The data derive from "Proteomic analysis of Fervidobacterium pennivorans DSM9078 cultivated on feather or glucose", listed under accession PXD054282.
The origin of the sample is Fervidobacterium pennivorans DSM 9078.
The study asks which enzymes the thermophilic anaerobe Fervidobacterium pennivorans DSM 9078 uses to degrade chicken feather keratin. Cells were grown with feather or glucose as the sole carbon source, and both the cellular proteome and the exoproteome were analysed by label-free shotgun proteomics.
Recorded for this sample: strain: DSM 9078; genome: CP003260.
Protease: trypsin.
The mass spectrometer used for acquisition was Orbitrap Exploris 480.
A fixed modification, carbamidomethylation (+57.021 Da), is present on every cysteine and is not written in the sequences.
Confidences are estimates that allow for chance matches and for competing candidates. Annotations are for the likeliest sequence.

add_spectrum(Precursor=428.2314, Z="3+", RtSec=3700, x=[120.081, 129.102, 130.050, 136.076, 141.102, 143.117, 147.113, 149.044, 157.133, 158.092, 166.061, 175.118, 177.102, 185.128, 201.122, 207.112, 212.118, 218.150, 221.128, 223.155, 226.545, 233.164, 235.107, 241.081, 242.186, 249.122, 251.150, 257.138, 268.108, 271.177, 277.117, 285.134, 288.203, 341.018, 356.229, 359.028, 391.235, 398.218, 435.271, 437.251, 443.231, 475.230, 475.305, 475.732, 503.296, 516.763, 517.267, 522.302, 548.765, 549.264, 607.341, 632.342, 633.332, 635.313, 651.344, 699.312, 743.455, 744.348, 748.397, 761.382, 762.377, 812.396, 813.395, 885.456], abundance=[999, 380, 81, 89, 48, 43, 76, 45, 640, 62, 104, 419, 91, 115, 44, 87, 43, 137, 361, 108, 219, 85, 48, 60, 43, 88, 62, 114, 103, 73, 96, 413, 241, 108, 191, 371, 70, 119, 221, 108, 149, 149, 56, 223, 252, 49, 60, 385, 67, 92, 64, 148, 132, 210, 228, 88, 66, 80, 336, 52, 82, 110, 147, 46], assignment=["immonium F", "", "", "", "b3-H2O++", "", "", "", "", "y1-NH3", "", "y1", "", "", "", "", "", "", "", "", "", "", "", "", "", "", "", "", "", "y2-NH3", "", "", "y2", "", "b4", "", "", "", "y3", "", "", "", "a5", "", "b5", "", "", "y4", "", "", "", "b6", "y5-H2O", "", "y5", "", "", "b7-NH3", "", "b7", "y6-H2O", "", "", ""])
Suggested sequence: KGLGFEESFLR (prob. 99%)
Modifications: none
Formula: C59H91N15O17
Monoisotopic mass: 1281.6717 Da
Mass error: +0.5 ppm
Share of listed intensity explained: 36%
Bond coverage: 7 of 10
Protein: DUF3352 domain-containing protein (Ferpe_0476, H9UAS2)
Protein positions: 66-76
Protein's organism: Fervidobacterium pennivorans
Neutral mass: 1281.672 Da
Stretches of unproven order: K1-G4